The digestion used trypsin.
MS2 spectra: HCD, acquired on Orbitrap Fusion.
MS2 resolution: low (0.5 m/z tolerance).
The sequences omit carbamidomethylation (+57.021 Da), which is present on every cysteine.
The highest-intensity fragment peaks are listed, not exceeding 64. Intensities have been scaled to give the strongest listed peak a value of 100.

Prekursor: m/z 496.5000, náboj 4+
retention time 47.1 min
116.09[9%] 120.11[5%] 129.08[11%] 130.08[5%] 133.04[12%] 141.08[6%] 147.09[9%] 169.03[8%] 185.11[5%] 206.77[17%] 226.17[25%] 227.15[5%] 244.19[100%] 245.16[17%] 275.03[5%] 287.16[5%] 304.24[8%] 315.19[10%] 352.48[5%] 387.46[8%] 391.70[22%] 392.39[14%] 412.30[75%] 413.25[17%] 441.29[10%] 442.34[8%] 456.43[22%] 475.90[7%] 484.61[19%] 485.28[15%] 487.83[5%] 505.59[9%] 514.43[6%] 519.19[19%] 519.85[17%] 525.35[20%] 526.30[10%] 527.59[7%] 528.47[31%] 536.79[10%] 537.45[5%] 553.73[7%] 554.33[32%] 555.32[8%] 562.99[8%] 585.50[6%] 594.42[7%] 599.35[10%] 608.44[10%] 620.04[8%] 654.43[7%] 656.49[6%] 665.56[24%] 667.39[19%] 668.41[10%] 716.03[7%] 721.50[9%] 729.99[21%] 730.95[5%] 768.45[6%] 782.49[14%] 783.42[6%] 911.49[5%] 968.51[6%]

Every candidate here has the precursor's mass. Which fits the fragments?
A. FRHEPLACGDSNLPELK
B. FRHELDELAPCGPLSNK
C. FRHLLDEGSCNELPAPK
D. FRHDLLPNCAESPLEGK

FRHLLDEGSCNELPAPK, choice C. The number of matched b and y ions is 5 for A, 6 for B, 25 for C and 7 for D.

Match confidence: 99%
What each peak is:
y1	147.09
y2	244.19
y3	315.19
y4	412.30
y4++	206.77
y5	525.35
y6	654.43
y7	768.45
y10++	536.79
b2	304.24
b3	441.29
b4	554.33
b5	667.39
b6	782.49
b6++	391.70
b7	911.49
b8	968.51
b9++	528.47
b10++	608.44
b11++	665.56
b12++	729.99
y1-H2O	129.08
y2-H2O	226.17
b2-NH3	287.16
b8-H2O++	475.90
b10-H2O++	599.35
b11-H2O++	656.49
b7++ or y8-NH3++	456.43
b4 13C	555.32
b5 13C	668.41
b6 13C	783.42